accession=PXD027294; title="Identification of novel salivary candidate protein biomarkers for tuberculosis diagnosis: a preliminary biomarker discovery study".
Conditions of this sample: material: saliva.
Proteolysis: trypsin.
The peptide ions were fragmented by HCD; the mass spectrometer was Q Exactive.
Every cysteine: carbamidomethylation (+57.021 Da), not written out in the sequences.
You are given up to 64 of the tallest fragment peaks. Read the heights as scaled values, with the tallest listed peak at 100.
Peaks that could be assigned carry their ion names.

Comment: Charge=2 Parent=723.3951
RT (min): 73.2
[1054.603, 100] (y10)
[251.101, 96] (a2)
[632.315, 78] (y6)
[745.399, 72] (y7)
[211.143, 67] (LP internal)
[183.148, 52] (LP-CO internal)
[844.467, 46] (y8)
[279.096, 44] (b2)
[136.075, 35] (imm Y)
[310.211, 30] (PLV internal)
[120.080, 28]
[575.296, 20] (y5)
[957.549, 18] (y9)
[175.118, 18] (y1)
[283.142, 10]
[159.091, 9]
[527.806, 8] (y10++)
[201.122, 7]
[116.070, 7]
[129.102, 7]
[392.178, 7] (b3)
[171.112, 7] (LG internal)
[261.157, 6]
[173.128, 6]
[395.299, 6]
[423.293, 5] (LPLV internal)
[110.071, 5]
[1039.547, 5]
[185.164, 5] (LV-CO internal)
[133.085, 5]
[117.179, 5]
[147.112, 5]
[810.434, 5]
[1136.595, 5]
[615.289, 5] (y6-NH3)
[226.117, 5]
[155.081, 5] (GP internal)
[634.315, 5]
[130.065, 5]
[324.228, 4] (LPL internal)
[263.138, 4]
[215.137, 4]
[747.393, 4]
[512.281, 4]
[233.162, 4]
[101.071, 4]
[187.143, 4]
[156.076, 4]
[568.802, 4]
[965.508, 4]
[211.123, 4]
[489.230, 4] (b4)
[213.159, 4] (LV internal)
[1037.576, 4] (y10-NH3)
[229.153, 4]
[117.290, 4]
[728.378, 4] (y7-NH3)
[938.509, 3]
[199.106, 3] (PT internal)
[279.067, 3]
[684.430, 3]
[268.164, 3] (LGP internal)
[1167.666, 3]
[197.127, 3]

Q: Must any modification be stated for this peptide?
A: The answer is no.

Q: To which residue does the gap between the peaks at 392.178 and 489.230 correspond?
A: Taking the difference yields 97.052, in agreement with proline (P), residue mass 97.053.

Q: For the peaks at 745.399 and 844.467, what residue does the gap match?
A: The difference is 99.068, which corresponds to valine (V), residue mass 99.068.

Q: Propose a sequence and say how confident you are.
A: {"DYLPLVLGPTAMR": "99%"}

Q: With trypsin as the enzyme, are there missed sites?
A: Zero.

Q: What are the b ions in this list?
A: b2, b3 and b4.

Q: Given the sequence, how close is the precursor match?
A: Since the calculated m/z is 723.3947, the error works out to +0.6 ppm.

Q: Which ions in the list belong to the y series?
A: y1, y5, y6, y7, y8, y9 and y10.